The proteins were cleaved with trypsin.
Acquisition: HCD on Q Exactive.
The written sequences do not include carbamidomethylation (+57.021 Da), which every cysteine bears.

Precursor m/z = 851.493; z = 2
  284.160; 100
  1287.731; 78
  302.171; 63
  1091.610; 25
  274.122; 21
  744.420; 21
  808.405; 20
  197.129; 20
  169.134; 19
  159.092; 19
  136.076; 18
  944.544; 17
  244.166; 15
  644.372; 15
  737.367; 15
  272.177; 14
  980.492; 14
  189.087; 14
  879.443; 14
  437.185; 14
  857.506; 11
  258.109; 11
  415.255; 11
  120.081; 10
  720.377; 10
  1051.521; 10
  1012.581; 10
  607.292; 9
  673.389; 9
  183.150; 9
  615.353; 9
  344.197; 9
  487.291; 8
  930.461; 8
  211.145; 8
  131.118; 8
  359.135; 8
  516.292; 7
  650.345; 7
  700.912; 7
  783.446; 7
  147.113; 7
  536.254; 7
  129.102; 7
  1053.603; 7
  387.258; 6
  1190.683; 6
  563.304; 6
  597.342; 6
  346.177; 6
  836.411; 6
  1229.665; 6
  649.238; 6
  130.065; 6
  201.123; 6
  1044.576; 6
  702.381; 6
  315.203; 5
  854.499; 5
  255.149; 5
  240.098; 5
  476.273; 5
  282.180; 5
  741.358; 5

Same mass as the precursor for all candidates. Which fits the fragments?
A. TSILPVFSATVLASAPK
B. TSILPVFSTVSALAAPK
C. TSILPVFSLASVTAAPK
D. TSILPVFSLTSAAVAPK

Pick C, TSILPVFSLASVTAAPK.

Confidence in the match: 99%
What each peak is:
- 147.113: y(1)
- 244.166: y(2)
- 315.203: y(3)
- 487.291: y(5)
- 673.389: y(7)
- 744.420: y(8)
- 857.506: y(9)
- 944.544: y(10)
- 1091.610: y(11)
- 1190.683: y(12)
- 1287.731: y(13)
- 644.372: y(13)(2+)
- 700.912: y(14)(2+)
- 189.087: b(2)
- 302.171: b(3)
- 415.255: b(4)
- 129.102: y(1)-18
- 284.160: b(3)-18
- 387.258: a(4)
- 169.134: PV-28 internal
- 183.150: LP-28 internal
- 197.129: PV internal
- 201.123: SI internal
- 211.145: LP internal
- 344.197: PVF internal
- 615.353: PVFSLA internal
- 120.081: imm(F)